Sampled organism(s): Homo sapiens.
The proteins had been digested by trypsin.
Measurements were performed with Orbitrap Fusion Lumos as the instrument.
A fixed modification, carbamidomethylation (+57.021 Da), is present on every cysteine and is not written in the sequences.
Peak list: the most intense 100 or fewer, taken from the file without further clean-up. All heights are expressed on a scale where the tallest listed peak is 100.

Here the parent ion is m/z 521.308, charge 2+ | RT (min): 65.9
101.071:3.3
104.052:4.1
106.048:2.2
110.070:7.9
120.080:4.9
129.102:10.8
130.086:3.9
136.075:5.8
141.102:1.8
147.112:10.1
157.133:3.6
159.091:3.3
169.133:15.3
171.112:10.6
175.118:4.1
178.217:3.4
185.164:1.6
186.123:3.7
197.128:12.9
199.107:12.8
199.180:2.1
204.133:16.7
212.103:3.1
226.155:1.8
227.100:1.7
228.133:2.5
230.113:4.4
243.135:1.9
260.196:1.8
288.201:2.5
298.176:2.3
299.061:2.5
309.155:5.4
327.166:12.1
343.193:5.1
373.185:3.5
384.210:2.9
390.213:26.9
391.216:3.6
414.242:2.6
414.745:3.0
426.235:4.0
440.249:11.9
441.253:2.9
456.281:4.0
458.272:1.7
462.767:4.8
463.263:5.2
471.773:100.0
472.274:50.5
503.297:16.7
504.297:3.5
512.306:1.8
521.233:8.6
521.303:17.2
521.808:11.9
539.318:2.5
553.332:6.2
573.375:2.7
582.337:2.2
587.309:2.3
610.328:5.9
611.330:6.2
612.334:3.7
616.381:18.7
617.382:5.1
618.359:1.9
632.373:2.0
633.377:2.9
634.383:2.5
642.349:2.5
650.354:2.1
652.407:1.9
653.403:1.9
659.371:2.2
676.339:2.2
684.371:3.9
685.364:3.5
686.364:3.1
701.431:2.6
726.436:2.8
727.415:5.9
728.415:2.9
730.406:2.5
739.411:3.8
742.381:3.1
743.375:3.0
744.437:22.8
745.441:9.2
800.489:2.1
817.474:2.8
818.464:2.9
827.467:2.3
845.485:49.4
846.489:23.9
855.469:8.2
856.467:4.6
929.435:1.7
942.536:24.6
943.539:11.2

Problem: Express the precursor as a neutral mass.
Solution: 1040.601 Da, calculated as (m/z − 1.00728) × 2.

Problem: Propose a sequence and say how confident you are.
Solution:
* VPTQIIWGK (confidence 99%)

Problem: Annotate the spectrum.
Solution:
* 101.071 = imm. Q
* 129.102 = y1-H2O+
* 130.086 = y1-NH3+
* 147.112 = y1+
* 159.091 = imm. W
* 169.133 = a2+
* 171.112 = internal-PT-CO
* 186.123 = y2-H2O+
* 197.128 = b2+
* 199.107 = internal-PT
* 204.133 = y2+
* 212.103 = internal-TQ-H2O
* 230.113 = internal-TQ
* 298.176 = b3+
* 309.155 = internal-PTQ-H2O
* 327.166 = internal-PTQ
* 373.185 = y3-NH3+
* 390.213 = y3+
* 391.216 = y3+ 13C
* 414.242 = y7-H2O++
* 426.235 = b4+
* 440.249 = internal-PTQI
* 441.253 = internal-PTQI 13C
* 456.281 = internal-TQII
* 462.767 = y8-H2O++
* 463.263 = y8-NH3++
* 471.773 = y8++
* 472.274 = y8++ 13C
* 503.297 = y4+
* 504.297 = y4+ 13C
* 512.306 = precursor-H2O++
* 521.303 = precursor++
* 521.808 = precursor++ 13C
* 539.318 = b5+
* 553.332 = internal-PTQII
* 616.381 = y5+
* 617.382 = y5+ 13C
* 652.407 = b6+
* 727.415 = y6-NH3+
* 728.415 = y6-NH3+ 13C
* 739.411 = internal-PTQIIW
* 744.437 = y6+
* 745.441 = y6+ 13C
* 827.467 = y7-H2O+
* 845.485 = y7+
* 846.489 = y7+ 13C
* 942.536 = y8+
* 943.539 = y8+ 13C

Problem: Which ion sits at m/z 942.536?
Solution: m/z 942.536 is due to y8+, that is, the last 8 residues (PTQIIWGK), charge 1+.

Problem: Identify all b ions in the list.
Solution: b2, b3, b4, b5 and b6.

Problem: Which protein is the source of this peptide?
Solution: Monoacylglycerol lipase ABHD6 (ABHD6, Q9BV23), residues 268 to 276.

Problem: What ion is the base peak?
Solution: m/z 471.773 is labelled y8++, which refers to the last 8 residues (PTQIIWGK), charge 2+.